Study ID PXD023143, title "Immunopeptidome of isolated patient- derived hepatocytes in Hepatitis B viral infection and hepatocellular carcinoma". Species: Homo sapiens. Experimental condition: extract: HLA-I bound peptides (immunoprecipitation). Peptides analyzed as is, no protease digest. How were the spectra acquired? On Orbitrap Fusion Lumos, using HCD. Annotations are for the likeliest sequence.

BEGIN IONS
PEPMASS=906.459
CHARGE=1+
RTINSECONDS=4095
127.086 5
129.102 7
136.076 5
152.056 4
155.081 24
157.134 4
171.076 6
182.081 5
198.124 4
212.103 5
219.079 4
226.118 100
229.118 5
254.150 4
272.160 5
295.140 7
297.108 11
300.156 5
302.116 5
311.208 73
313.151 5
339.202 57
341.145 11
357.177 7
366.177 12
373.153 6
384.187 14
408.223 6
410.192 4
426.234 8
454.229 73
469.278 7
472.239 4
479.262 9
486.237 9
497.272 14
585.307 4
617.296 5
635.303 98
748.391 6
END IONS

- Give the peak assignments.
  m/z 182.081: y1
m/z 297.108: y2
m/z 410.192: y3
m/z 635.303: y6
m/z 748.391: y7
m/z 272.160: b3
m/z 426.234: b5
m/z 497.272: b6
m/z 617.296: y6-H2O
m/z 408.223: b5-H2O
m/z 479.262: b6-H2O
m/z 469.278: a6
m/z 226.118: internal PGA
m/z 300.156: internal AID
m/z 339.202: internal AIPG
m/z 357.177: internal GAID
m/z 454.229: internal PGAID
m/z 136.076: imm Y

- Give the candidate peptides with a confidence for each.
  * SAIPGAIDY - 99%